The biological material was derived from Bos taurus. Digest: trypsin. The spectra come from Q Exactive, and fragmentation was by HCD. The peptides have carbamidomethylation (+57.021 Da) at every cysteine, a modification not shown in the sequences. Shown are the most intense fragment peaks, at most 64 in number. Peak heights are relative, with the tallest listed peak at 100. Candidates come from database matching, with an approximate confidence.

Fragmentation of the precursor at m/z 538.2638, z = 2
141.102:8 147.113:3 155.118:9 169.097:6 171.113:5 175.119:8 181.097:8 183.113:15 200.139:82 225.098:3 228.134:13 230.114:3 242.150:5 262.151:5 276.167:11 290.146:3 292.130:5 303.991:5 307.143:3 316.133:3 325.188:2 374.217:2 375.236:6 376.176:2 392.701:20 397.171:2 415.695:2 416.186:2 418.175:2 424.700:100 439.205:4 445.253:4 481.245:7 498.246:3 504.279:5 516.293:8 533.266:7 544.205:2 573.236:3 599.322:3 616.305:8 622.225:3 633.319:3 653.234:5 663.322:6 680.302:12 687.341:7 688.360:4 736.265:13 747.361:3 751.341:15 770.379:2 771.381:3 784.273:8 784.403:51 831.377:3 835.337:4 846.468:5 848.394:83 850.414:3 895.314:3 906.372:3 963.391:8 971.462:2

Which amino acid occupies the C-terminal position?
Residue: arginine (R).

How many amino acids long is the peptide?
The peptide has 9 residues.

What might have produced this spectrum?
NLPAM[+15.9949]QETR
Posterior probability: 99%
Competing matches: none

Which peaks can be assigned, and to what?
y(1) 175.119
y(2) 276.167
y(4) 533.266
y(5) 680.302
y(6) 751.341
y(6)++ 376.176
y(7) 848.394
y(7)++ 424.700
y(8)++ 481.245
b(2) 228.134
b(3) 325.188
y(5)-CH4SO 616.305
y(6)-CH4SO 687.341
y(7)-CH4SO++ 392.701
y(7)-H2O++ 415.695
y(7)-NH3++ 416.186
a(2) 200.139
internal PA-CO 141.102
internal PA 169.097
internal PAM[+15.9949] 316.133
internal PAM[+15.9949]QE 573.236
Another precursor seems to contribute: EGDLM[+15.9949]AAQAR (2+), giving y(3) 374.217, y(4) 445.253, y(5) 516.293, y(6) 663.322